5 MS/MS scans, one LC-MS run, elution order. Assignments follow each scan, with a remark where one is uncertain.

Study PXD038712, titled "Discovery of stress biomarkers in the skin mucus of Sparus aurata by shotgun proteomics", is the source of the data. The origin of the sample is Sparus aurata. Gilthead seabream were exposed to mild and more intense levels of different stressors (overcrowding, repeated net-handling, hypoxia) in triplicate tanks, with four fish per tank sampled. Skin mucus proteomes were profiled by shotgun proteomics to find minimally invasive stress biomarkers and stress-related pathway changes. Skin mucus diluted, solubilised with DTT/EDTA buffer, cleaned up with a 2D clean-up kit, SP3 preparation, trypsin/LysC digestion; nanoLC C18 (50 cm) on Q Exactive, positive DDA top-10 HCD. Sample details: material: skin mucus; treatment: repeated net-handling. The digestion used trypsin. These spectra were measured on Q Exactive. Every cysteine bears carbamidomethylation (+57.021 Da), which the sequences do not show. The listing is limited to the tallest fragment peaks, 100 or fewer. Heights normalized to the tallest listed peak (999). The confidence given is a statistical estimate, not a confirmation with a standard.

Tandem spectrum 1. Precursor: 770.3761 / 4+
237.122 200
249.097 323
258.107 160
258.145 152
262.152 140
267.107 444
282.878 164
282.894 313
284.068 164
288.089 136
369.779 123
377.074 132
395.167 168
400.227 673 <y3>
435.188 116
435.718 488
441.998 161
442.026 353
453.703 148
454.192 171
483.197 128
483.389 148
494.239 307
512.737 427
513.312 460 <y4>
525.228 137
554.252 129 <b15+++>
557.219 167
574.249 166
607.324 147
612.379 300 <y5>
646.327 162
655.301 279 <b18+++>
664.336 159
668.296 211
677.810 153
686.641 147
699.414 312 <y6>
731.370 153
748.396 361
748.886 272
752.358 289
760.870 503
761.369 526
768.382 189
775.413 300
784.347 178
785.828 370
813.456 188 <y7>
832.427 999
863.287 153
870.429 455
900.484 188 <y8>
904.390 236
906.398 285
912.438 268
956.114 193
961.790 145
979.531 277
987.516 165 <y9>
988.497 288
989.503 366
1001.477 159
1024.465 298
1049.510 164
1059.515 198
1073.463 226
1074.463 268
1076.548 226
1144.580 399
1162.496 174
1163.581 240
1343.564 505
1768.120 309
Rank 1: VPPPSQESQSHKDENTTTQSSNSVLPQR (0.90)
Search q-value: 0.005
Taxon: Sparus aurata

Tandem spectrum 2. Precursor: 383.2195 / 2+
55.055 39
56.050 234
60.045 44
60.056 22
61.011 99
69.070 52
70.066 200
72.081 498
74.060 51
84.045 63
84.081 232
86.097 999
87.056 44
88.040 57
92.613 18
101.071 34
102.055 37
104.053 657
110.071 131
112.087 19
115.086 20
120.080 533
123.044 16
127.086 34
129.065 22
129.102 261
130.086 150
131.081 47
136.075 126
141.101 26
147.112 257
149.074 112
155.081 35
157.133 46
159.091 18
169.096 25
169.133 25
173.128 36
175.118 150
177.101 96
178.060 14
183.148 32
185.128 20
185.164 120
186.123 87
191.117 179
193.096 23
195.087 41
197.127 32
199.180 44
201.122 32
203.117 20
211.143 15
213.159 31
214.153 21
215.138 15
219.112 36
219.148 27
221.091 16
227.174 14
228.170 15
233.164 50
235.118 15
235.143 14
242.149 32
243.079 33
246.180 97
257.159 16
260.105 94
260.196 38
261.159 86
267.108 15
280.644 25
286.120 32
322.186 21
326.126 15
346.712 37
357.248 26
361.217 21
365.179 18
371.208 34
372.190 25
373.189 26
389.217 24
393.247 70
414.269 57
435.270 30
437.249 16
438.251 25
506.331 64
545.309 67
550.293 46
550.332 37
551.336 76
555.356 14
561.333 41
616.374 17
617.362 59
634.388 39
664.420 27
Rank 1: no reliable match

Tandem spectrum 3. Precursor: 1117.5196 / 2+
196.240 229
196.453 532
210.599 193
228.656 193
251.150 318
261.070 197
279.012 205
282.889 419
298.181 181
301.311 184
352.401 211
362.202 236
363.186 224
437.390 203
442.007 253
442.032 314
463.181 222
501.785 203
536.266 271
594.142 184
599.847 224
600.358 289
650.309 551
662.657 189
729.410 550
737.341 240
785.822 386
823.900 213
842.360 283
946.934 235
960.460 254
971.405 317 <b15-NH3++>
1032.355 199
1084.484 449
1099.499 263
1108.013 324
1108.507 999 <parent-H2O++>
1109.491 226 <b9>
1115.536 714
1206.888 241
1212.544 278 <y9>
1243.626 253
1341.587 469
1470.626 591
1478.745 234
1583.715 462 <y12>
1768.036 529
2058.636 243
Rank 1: LYLTCSFHSTRECRM(ox)EK (0.55); else FTSYEQAYKPCEPGLVSEK as its M+1 isotope (0.15)

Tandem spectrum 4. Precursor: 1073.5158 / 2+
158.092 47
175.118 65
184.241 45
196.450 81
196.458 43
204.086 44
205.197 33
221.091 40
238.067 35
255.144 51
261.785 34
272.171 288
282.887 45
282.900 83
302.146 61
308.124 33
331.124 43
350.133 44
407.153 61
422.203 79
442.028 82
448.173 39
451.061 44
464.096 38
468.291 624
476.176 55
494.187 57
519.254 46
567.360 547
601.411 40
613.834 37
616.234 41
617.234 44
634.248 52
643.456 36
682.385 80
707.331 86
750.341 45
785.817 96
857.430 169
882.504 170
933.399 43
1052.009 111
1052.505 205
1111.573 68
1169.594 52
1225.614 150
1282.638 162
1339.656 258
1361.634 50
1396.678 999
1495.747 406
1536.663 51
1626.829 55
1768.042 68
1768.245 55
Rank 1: no confident match

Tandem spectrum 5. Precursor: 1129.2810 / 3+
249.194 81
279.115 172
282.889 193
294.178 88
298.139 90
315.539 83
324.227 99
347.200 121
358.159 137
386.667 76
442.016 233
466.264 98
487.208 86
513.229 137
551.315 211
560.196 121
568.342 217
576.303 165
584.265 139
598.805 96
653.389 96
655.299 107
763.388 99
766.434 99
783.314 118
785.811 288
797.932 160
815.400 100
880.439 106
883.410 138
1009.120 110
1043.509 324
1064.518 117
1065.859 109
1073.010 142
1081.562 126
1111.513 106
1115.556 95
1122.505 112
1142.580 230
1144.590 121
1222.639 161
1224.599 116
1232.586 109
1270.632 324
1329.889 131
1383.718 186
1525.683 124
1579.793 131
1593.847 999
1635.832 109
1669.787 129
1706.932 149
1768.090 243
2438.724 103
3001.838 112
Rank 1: unassigned